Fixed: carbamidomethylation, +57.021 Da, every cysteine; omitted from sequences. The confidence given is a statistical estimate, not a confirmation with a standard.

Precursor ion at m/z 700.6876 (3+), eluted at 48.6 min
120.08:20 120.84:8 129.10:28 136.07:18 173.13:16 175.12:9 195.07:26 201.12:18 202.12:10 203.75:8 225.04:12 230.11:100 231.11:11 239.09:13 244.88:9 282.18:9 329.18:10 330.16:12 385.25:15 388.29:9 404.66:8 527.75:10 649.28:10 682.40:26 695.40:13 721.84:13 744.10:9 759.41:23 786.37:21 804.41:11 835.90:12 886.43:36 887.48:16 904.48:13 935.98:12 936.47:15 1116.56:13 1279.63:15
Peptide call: TQVTVEYYNDKGAM[Oxidation]VPIR - very high
Formula: C92H146N24O30S
Error: +2.5 ppm
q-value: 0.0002
Observed mass: 2099.041 Da
Order not shown by the fragments: T1-Q2, N9-D10, G12-V15, P16-I17
Interpreted peaks:
mz,ion
136.07,imm(Y)
173.13,internal VT-CO
175.12,y1
201.12,internal VT
202.12,a2
230.11,b2
231.11,b2 iso1
329.18,b3
330.16,internal TVE
385.25,y3
721.84,y12++
759.41,y7
786.37,y13++
835.90,y14++
886.43,y15++
887.48,y8
1116.56,y10
1279.63,y11

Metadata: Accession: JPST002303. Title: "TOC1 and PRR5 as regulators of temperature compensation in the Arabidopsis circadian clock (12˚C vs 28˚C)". Sample: Arabidopsis thaliana. Protease for the digest: trypsin. Instrument and fragmentation method: Orbitrap Exploris 480, HCD.